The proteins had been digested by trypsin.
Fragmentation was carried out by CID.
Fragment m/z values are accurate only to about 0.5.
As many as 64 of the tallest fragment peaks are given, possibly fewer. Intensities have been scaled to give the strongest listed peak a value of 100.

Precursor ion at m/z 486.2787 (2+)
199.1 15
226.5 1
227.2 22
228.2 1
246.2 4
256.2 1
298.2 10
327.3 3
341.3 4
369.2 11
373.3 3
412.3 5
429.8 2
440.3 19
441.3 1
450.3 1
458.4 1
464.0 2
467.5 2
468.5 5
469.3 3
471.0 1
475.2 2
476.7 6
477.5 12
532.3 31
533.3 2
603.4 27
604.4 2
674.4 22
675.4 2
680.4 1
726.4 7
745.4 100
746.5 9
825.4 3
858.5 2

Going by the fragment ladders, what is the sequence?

In neutral form, the 2+ precursor at m/z 486.2787 has a mass of 970.543 Da.

y ladder, starting at 19.018 for water plus a proton, read from the C-terminus:
y2 246.2: +227.2 = a gap (could be A + R, or K/Q + V, or L/I + N, in either order)
y4 475.2: +229.0 = a gap (could be D + N, or K/Q + T, in either order)
y5 532.3: +57.1 = G
y6 603.4: +71.1 = A
y7 674.4: +71.0 = A
y8 745.4: +71.0 = A
Remainder from the last y ion to MH+: 226.2 = a gap (could be E + P, or L/I + L/I, in either order)

The b-ion series, read from the N-terminus, with a start of 1.007 (one proton):
b2 227.2: +226.2 = a gap (could be E + P, or L/I + L/I, in either order)
b3 298.2: +71.0 = A
b4 369.2: +71.0 = A
b5 440.3: +71.1 = A
b? 726.4: +286.1 = a gap of unknown composition
b? 825.4: +99.0 = V
Whole peptide (MH+, less water) minus the last b ion: 128.1 = K/Q

Result: (226.2 Da)AAAG(229.0 Da)V(K/Q), incomplete where a mass is shown.

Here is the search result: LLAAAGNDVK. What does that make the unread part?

LL weighs 226.168, for the gap of 226.2.
ND weighs 229.070, for the gap of 229.0.
The whole peptide comes to 970.545 Da, against 970.543 measured.

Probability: 99%
Marked peaks:
199.1	a2
227.2	b2
246.2	y2
298.2	b3
341.3	a4
369.2	b4
373.3	y8 2+
412.3	a5
440.3	b5
441.3	b5 iso1
475.2	y4
477.5	p-H2O 2+
532.3	y5
533.3	y5 iso1
603.4	y6
604.4	y6 iso1
674.4	y7
675.4	y7 iso1
726.4	b8
745.4	y8
746.5	y8 iso1
825.4	b9